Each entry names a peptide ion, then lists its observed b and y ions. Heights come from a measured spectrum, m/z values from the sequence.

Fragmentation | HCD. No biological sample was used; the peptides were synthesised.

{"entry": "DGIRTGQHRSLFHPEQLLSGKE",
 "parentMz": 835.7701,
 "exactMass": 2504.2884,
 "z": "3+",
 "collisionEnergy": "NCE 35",
 "peakList": [[148.06, 9, "y1"], [173.06, 9, "b2"], [276.16, 29, "y2"], [286.14, 4, "b3"], [333.18, 24, "y3"], [420.21, 33, "y4"], [442.24, 5, "b4"], [511.27, 7, "b9^2+"], [533.29, 11, "y5"], [569.30, 12, "y10^2+"], [611.33, 21, "b11^2+"], [646.38, 3, "y6"], [684.86, 21, "b12^2+"], [753.39, 100, "b13^2+"], [866.44, 26, "b15^2+"], [930.47, 25, "b16^2+"], [987.01, 19, "b17^2+"], [1000.53, 9, "y9"], [1021.53, 6, "b9"], [1043.55, 17, "b18^2+"], [1115.58, 9, "b20^2+"]]}

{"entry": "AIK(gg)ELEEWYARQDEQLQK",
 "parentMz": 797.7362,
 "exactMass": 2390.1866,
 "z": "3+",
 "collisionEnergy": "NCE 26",
 "peakList": [[147.11, 7, "y1"], [185.13, 14, "b2"], [275.17, 5, "y2"], [388.26, 3, "y3"], [427.27, 32, "b3"], [516.31, 3, "y4"], [522.78, 2, "y8^2+"], [556.31, 7, "b4"], [558.29, 5, "y9^2+"], [638.81, 1, "b9^2+"], [639.83, 9, "y10^2+"], [645.36, 7, "y5"], [669.39, 4, "b5"], [732.87, 14, "y11^2+"], [752.38, 1, "b11^2+"], [760.38, 15, "y6"], [797.39, 53, "y12^2+"], [861.91, 29, "y13^2+"], [873.93, 2, "b13^2+"], [888.44, 2, "y7"], [918.45, 46, "y14^2+"], [927.48, 3, "b7"], [938.45, 3, "b14^2+"], [982.97, 100, "y15^2+"], [1002.48, 5, "b15^2+"], [1059.02, 2, "b16^2+"], [1104.04, 77, "y16^2+"], [1113.56, 1, "b8"], [1115.58, 2, "y9"], [1278.64, 2, "y10"]]}

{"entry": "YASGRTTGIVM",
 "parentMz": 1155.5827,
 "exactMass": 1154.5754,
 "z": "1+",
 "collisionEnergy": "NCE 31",
 "peakList": [[535.26, 92, "b5"], [636.31, 21, "b6"], [737.36, 13, "b7"], [794.38, 13, "b8"], [834.45, 19, "y8"], [907.46, 44, "b9"], [1006.53, 100, "b10"]]}

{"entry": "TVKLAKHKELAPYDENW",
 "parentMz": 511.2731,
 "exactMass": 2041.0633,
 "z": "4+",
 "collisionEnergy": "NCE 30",
 "peakList": [[201.12, 19, "b2"], [205.10, 46, "y1"], [319.14, 4, "y2"], [321.22, 1, "b6^2+"], [329.22, 3, "b3"], [383.58, 4, "b10^3+"], [389.75, 2, "b7^2+"], [407.26, 68, "b11^3+"], [439.61, 68, "b12^3+"], [453.80, 5, "b8^2+"], [493.96, 10, "b13^3+"], [513.34, 7, "b5"], [518.32, 4, "b9^2+"], [532.30, 35, "b14^3+"], [574.86, 11, "b10^2+"], [575.32, 16, "b15^3+"], [610.38, 100, "b11^2+"], [613.33, 9, "b16^3+"], [658.91, 9, "b12^2+"], [740.44, 17, "b13^2+"], [797.95, 27, "b14^2+"], [823.33, 2, "y6"], [862.47, 21, "b15^2+"], [1219.75, 4, "b11"]]}

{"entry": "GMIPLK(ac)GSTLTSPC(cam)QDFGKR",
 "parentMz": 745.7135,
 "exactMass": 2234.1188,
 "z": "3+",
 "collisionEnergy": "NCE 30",
 "peakList": [[175.12, 9, "y1"], [189.07, 29, "b2"], [302.15, 9, "b3"], [399.21, 3, "b4"], [504.24, 45, "y8^2+"], [507.30, 15, "y4"], [547.76, 16, "y9^2+"], [598.28, 4, "y10^2+"], [622.33, 4, "y5"], [739.42, 11, "b7"], [748.86, 3, "y13^2+"], [750.39, 4, "y6"], [777.37, 25, "y14^2+"], [862.43, 36, "y15^2+"], [918.97, 11, "y16^2+"], [927.50, 4, "b9"], [967.49, 100, "y17^2+"], [1007.47, 43, "y8"], [1094.50, 22, "y9"], [1195.55, 21, "y10"], [1308.64, 4, "y11"], [1553.74, 4, "y14"]]}

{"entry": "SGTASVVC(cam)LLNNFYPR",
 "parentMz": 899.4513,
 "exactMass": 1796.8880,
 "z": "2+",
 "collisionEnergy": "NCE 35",
 "peakList": [[145.06, 4, "b2"], [175.12, 33, "y1"], [246.11, 32, "b3"], [272.17, 90, "y2"], [317.15, 16, "b4"], [404.18, 12, "b5"], [435.24, 31, "y3"], [503.25, 12, "b6"], [582.30, 19, "y4"], [602.31, 6, "b7"], [696.35, 23, "y5"], [762.35, 5, "b8"], [810.39, 49, "y6"], [875.43, 3, "b9"], [923.47, 50, "y7"], [1036.56, 39, "y8"], [1196.59, 100, "y9"], [1295.66, 95, "y10"], [1394.72, 21, "y11"], [1481.76, 23, "y12"], [1552.79, 3, "y13"]]}

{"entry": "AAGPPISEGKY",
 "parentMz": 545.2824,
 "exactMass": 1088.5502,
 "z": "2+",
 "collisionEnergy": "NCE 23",
 "peakList": [[143.08, 16, "b2"], [182.08, 8, "y1"], [200.10, 9, "b3"], [297.16, 5, "b4"], [310.18, 2, "y2"], [367.20, 7, "y3"], [394.21, 1, "b5"], [397.21, 2, "y7^2+"], [445.73, 71, "y8^2+"], [454.75, 3, "b10^2+"], [474.25, 100, "y9^2+"], [496.24, 3, "y4"], [507.29, 10, "b6"], [509.76, 14, "y10^2+"], [583.27, 12, "y5"], [594.32, 1, "b7"], [696.36, 2, "y6"], [723.37, 2, "b8"], [780.39, 1, "b9"], [793.41, 19, "y7"], [890.46, 7, "y8"], [908.48, 3, "b10"], [947.48, 17, "y9"], [1018.52, 1, "y10"]]}

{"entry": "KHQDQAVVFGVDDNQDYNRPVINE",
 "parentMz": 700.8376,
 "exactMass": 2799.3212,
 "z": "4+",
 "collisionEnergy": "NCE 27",
 "peakList": [[148.06, 57, "y1"], [262.10, 100, "y2"], [266.16, 4, "b2"], [319.16, 4, "b5^2+"], [354.67, 21, "b6^2+"], [375.19, 17, "y3"], [394.22, 6, "b3"], [404.21, 92, "b7^2+"], [453.74, 66, "b8^2+"], [509.25, 8, "b4"], [518.58, 5, "b14^3+"], [527.28, 34, "b9^2+"], [555.79, 70, "b10^2+"], [571.31, 31, "y5"], [605.32, 42, "b11^2+"], [637.31, 4, "b5"], [662.84, 26, "b12^2+"], [708.34, 32, "b6"], [720.35, 18, "b13^2+"], [727.41, 9, "y6"], [744.01, 9, "b19^3+"], [777.37, 14, "b14^2+"], [807.41, 71, "b7"], [809.39, 10, "b21^3+"], [841.45, 29, "y7"], [874.40, 4, "y15^2+"], [898.91, 18, "b16^2+"], [906.48, 68, "b8"], [947.93, 8, "y16^2+"], [980.45, 9, "b17^2+"], [1004.52, 19, "y8"], [1053.55, 16, "b9"], [1110.57, 12, "b10"], [1115.52, 11, "b19^2+"], [1119.54, 20, "y9"], [1209.64, 6, "b11"], [1213.58, 18, "b21^2+"]]}

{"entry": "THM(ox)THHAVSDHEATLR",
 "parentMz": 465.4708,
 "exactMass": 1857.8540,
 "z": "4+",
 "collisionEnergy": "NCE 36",
 "peakList": [[175.12, 39, "y1"], [239.11, 56, "b2"], [288.20, 10, "y2"], [310.15, 5, "y8^3+"], [363.70, 32, "y6^2+"], [381.16, 10, "b6^2+"], [386.15, 10, "b3"], [389.25, 29, "y3"], [412.54, 12, "y11^3+"], [416.68, 10, "b7^2+"], [421.21, 5, "y7^2+"], [458.23, 7, "y12^3+"], [460.29, 100, "y4"], [464.73, 22, "y8^2+"], [466.21, 2, "b8^2+"], [487.20, 5, "b4"], [514.26, 17, "y9^2+"], [549.78, 17, "y10^2+"], [567.24, 17, "b10^2+"], [589.33, 83, "y5"], [618.31, 12, "y11^2+"], [624.26, 10, "b5"], [726.39, 17, "y6"], [841.42, 5, "y7"], [928.45, 22, "y8"], [1027.52, 7, "y9"], [1098.55, 7, "y10"]]}